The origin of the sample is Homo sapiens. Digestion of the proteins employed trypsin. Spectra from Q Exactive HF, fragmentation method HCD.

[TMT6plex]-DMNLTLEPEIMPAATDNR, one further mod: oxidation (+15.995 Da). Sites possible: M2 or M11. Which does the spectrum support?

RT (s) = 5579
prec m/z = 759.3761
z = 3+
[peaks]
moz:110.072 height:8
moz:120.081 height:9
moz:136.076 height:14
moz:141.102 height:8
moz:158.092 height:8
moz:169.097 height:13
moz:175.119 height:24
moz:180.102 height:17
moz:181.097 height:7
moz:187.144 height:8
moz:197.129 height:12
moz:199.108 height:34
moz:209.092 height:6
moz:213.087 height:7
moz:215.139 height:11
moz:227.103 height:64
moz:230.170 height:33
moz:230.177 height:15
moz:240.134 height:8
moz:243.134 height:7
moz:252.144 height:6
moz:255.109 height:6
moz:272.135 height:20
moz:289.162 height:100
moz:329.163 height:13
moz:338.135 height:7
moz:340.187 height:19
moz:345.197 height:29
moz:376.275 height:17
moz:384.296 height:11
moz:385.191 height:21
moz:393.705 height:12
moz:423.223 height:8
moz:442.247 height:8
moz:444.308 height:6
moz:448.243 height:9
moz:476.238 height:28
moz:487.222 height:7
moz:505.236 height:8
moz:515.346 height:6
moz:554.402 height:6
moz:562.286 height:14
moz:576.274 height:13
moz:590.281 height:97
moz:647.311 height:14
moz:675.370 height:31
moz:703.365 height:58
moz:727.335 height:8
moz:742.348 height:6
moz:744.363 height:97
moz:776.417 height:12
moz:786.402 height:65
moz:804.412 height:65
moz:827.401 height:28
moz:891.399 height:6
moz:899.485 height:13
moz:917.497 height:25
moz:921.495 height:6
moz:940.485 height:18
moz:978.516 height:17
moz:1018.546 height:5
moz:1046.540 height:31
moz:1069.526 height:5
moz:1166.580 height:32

The modification is located at M11, i.e. [TMT6plex]-DMNLTLEPEIM[Oxidation]PAATDNR. A modification at M11 accounts for b3 at 590.281, b4 at 703.365 and b5 at 804.412, whereas one at M2 does not.

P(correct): 0.99
Assigned peaks: 175.119 = y1 | 289.162 = y2 | 505.236 = y4 | 576.274 = y5 | 647.311 = y6 | 744.363 = y7 | 891.399 = y8 | 345.197 = b1 | 476.238 = b2 | 590.281 = b3 | 703.365 = b4 | 804.412 = b5 | 917.497 = b6 | 1046.540 = b7 | 158.092 = y1-NH3 | 272.135 = y2-NH3 | 487.222 = y4-H2O | 727.335 = y7-NH3 | 827.401 = y8-CH4SO | 940.485 = y9-CH4SO | 1069.526 = y10-CH4SO | 1166.580 = y11-CH4SO | 786.402 = b5-H2O | 899.485 = b6-H2O | 448.243 = a2 | 562.286 = a3 | 675.370 = a4 | 776.417 = a5 | 1018.546 = a7 | 141.102 = internal PA-CO | 169.097 = internal PA | 187.144 = internal LT-CO | 197.129 = internal LT-H2O | 199.108 = internal EP-CO | 209.092 = internal EP-H2O | 215.139 = internal LT | 227.103 = internal EP | 240.134 = internal PAA | 243.134 = internal LE | 340.187 = internal LEP | 230.170 = tag ion